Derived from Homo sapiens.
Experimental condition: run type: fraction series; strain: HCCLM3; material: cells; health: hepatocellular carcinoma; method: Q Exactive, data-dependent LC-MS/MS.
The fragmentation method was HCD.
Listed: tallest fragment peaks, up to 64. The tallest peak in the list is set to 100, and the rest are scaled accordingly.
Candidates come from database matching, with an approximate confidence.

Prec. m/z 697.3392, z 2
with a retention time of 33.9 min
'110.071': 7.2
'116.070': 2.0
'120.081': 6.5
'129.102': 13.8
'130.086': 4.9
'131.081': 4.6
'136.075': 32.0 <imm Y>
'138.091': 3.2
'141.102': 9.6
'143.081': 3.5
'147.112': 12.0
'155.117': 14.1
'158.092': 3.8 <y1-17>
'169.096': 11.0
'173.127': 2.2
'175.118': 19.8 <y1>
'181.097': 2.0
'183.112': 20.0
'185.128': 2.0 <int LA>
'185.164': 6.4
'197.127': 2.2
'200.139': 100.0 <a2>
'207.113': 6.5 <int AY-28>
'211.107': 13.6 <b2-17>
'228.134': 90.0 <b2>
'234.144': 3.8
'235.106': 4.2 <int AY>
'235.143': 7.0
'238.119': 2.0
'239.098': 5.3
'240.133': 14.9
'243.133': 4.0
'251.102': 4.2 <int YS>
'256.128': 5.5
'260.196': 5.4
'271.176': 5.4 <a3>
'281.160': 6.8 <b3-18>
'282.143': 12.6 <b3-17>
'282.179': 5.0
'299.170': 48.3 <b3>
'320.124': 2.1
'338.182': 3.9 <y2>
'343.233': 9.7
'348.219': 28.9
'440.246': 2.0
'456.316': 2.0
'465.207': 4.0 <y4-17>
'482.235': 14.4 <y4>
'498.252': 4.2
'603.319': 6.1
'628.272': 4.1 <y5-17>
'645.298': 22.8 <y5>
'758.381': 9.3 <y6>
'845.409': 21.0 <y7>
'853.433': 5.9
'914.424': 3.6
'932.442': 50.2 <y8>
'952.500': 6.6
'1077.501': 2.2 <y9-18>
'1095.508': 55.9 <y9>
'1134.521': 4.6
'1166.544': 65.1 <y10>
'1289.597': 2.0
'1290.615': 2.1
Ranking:
  NLAYSSIYGSYR, 0.99
Chemical formula: C63H92N16O20
Share of listed intensity explained: 70%
Source protein: Cytoplasmic FMR1-interacting protein 1 (CYFIP1, Q7L576)
Location: 895-906
Residues the ladder does not order: N1-L2, G9-S10